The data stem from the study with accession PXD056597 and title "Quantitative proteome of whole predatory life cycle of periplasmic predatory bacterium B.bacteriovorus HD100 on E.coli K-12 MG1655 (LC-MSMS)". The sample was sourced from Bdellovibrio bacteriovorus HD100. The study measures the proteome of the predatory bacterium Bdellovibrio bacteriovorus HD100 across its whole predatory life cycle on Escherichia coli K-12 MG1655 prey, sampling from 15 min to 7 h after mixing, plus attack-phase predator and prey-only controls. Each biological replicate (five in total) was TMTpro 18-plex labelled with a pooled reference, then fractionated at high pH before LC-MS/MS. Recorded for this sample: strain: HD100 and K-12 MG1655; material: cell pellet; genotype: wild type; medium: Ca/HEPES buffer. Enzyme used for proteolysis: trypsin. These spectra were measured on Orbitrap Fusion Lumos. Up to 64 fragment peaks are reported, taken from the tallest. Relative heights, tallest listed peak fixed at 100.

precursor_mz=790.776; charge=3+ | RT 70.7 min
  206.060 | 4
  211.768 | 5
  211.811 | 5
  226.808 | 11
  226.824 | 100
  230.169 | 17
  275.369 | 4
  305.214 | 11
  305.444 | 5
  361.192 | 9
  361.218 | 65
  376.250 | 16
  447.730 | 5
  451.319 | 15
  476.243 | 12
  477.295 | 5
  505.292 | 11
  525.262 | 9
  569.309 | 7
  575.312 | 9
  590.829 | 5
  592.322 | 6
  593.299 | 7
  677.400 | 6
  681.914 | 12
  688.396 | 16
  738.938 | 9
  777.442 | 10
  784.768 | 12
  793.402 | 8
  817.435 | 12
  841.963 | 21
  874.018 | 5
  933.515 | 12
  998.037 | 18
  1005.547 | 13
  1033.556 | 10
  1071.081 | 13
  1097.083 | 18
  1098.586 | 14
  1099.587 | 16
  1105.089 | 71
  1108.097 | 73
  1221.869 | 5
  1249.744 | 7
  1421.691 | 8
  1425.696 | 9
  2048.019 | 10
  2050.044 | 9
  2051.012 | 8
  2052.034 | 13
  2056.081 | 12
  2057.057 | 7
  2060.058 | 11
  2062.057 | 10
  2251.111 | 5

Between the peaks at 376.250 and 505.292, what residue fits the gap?
Taking the difference yields 129.042, in agreement with glutamate (E), residue mass 129.043.

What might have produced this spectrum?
{"(tmtpro)-AESSNTNLK(tmtpro)EIVDSVR": 0.99}

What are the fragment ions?
y3 361.218 | b10++ 841.963 | y15++ 998.037 | b1 376.250 | y6 688.396 | b15++ 1098.586 | b13++ 1005.547 | y4 476.243 | y7 817.435 | prec-H2O+++ 784.768 | y14++ 933.515 | y9++ 681.914 | b2 505.292 | tag ion 305.214 | b9++ 777.442 | y10++ 738.938 | y5 575.312 | b5 793.402 | y8 1249.744 | b3 592.322 | a2 477.295

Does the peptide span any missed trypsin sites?
1, after K9.